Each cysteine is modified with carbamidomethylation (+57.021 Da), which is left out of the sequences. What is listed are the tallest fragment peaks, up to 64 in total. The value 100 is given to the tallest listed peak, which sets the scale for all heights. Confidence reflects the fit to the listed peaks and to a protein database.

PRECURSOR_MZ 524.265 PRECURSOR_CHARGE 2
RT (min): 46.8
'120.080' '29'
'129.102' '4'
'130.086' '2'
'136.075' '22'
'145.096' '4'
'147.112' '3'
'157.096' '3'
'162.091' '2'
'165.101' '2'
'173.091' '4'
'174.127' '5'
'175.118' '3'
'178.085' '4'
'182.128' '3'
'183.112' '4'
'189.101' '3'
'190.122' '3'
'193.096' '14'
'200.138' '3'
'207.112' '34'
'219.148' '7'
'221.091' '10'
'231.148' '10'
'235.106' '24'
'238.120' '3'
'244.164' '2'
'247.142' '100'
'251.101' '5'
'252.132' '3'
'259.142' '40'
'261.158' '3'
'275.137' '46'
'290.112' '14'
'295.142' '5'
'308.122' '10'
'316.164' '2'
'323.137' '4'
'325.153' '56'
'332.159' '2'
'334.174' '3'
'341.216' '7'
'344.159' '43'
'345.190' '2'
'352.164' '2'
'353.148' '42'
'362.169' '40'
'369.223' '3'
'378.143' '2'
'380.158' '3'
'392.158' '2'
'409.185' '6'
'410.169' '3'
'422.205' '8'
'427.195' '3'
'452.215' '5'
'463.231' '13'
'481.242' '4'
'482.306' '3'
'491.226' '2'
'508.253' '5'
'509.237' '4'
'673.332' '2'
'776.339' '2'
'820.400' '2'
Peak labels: 147.112 y1 | 244.164 y2 | 341.216 y3 | 673.332 y6 | 820.400 y7 | 129.102 y1-H2O | 130.086 y1-NH3 | 200.138 a2 | 120.080 Imm-F
Peptide call: QVFSMNPPK, 0.55

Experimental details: The sample analysed here came from Mus musculus. Sample details: strain: C57BL/6J; material: quadriceps muscle; extract: multiplexed kinase inhibitor bead enrichment. The protease here was trypsin. The instrument was Q Exactive HF, and the fragmentation method was HCD.